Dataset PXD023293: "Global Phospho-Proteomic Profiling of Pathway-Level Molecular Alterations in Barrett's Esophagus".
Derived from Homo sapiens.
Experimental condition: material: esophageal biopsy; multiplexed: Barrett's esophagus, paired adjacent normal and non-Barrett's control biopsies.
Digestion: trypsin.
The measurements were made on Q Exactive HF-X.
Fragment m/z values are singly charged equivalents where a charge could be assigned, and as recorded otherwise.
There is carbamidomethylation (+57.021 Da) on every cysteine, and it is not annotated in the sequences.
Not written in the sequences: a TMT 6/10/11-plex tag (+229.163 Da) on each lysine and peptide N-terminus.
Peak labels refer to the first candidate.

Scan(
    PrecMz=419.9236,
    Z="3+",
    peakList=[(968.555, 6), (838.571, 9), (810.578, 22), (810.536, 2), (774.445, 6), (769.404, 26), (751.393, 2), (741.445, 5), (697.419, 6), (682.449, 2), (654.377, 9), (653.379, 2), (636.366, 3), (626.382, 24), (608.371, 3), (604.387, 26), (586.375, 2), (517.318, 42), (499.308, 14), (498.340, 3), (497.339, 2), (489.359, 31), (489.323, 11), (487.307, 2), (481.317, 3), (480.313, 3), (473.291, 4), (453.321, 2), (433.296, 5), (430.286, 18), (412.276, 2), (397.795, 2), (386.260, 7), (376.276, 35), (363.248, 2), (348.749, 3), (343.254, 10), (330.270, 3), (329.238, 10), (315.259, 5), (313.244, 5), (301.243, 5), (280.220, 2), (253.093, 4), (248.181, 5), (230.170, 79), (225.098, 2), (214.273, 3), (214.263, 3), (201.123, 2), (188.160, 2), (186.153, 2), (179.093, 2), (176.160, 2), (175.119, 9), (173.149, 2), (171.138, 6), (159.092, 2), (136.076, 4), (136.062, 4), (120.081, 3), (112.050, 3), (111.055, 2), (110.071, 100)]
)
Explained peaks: 376.28 is y1 | 489.36 is y2 | 604.39 is y3 | 741.45 is y4 | 329.24 is b1 | 430.29 is b2 | 517.32 is b3 | 654.38 is b4 | 769.40 is b5 | 586.38 is y3-H2O | 412.28 is b2-H2O | 499.31 is b3-H2O | 636.37 is b4-H2O | 751.39 is b5-H2O | 301.24 is a1 | 489.32 is a3 | 626.38 is a4 | 225.10 is internal SH | 253.09 is internal HD | 110.07 is H immonium | 230.17 is tag ion
Candidate peptides:
1. VTSHDLK - 99%
Modified residues: only the fixed ones; Formula: C50[13C]8H98N12[15N]2O16; Calculated mass: 1256.7494 Da; Precursor error: -0.4 ppm; Matched intensity: 72%; Bond coverage: 6 of 6; Species: Homo sapiens